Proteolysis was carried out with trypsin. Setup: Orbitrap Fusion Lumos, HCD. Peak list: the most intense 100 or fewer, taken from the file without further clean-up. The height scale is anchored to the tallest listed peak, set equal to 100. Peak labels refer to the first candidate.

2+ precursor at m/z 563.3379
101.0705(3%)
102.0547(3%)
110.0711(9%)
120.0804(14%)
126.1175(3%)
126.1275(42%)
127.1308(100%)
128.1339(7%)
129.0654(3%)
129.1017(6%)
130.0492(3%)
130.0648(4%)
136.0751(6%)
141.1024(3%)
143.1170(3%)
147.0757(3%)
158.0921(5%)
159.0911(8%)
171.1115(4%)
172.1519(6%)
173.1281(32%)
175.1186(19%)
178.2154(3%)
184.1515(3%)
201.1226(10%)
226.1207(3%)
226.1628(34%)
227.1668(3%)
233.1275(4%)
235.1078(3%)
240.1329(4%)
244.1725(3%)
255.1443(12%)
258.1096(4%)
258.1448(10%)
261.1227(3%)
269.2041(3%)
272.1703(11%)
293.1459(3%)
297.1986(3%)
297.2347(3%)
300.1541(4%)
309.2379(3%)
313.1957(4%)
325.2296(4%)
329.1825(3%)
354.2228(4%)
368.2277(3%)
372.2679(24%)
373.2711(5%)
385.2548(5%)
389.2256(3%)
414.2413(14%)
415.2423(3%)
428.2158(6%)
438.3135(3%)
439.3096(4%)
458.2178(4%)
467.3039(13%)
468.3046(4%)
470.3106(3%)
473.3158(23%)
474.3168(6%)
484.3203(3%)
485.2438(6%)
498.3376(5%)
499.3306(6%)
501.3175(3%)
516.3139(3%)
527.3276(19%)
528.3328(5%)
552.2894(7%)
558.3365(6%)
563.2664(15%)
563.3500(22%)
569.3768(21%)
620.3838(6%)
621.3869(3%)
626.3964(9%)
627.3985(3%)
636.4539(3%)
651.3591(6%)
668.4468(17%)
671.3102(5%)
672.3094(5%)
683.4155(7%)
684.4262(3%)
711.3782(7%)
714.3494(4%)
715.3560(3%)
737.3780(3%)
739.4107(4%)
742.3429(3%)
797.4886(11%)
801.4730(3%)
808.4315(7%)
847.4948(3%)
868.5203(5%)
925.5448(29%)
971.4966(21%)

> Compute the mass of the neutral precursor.
M = (m/z − 1.00728) × 2 = 1124.661 Da.

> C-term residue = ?
R (arginine).

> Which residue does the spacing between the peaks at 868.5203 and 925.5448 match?
The two peaks differ by 57.0245; this matches glycine (G), residue mass 57.0215.

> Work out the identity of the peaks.
y1: 175.12
y2: 272.17
y3: 385.25
y4: 498.34
y5: 569.38
y6: 668.45
y7: 797.49
y8: 868.52
y9: 925.54
b2: 201.12
b3: 258.14
b4: 329.18
b5: 458.22
y1-NH3: 158.09
y2-NH3: 255.14
y3-NH3: 368.23
b3-H2O: 240.13
a2: 173.13
internal GAE: 258.11
internal AEV: 300.15
E immonium: 102.05

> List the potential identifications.
SLGAEVAIIPR (0.90)

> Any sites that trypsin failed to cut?
Count: 0.

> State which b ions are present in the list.
b2, b3, b4 and b5.

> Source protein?
Polyribonucleotide nucleotidyltransferase (pnp, A0AA45R2Y9), residues 350 to 360.